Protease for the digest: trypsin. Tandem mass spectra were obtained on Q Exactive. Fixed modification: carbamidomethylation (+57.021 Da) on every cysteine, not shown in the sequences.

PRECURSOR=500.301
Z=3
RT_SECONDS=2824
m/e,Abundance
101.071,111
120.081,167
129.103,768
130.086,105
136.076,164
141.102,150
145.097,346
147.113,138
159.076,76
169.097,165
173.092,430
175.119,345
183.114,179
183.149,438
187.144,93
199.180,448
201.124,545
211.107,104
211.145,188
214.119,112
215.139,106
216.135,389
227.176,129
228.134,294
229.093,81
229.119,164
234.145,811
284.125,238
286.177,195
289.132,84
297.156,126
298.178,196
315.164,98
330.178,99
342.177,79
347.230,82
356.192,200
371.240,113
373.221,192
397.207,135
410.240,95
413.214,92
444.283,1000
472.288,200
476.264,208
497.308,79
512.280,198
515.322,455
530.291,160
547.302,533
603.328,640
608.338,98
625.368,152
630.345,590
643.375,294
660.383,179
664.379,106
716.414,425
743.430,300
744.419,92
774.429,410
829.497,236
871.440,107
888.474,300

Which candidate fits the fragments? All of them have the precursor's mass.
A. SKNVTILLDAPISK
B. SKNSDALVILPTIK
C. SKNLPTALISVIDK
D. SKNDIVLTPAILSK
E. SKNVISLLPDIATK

Chosen: A (SKNVTILLDAPISK).

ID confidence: 99%
Matched peaks: 129.103 y1-18 | 130.086 y1-17 | 147.113 y1 | 216.135 b2 | 234.145 y2 | 284.125 int. DAP | 297.156 int. NVT-18 | 298.178 int. PIS | 315.164 int. NVT | 330.178 b3 | 347.230 y3 | 397.207 int. LDAP | 444.283 y4 | 497.308 y5-18 | 512.280 b5-18 | 515.322 y5 | 530.291 b5 | 625.368 b6-18 | 630.345 y6 | 643.375 b6 | 743.430 y7
Probable second peptide in the scan: INNLAGLMR, 2+, precursor 501.28. Ions: 175.119 y1 | 228.134 b2 | 342.177 b3 | 476.264 y4 | 547.302 y5 | 660.383 y6 | 774.429 y7 | 888.474 y8